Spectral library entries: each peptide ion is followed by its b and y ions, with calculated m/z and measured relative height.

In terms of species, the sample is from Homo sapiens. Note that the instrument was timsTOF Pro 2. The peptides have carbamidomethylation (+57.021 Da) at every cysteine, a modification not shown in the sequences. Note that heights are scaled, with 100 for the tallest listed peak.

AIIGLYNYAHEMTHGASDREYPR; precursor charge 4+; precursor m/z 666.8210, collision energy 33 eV
355.234	39	b4
435.235	77	y3
468.318	52	b5
710.325	58	y12++
720.379	34	y5
774.847	100	y13++
843.376	5	y14++
878.895	94	y15++
922.438	33	y7
960.426	66	y16++
1017.448	72	y17++
1098.979	61	y18++
1155.521	52	y19++

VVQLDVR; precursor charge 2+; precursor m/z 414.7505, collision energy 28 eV
274.187	78	y2
327.203	100	b3
389.214	58	y3
502.298	46	y4
630.357	76	y5
729.425	66	y6

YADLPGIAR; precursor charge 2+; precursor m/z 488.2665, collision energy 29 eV
350.135	74	b3
416.262	32	y4
513.314	100	y5
626.398	83	y6
741.425	42	y7
812.462	39	y8

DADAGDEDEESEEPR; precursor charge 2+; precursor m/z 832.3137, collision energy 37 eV
272.172	100	y2
401.214	95	y3
545.184	47	b6
789.253	49	b8
875.374	66	y7
990.401	49	y8
1047.339	34	b10
1119.444	99	y9
1234.471	91	y10
1291.492	79	y11
1362.529	35	y12
1477.556	76	y13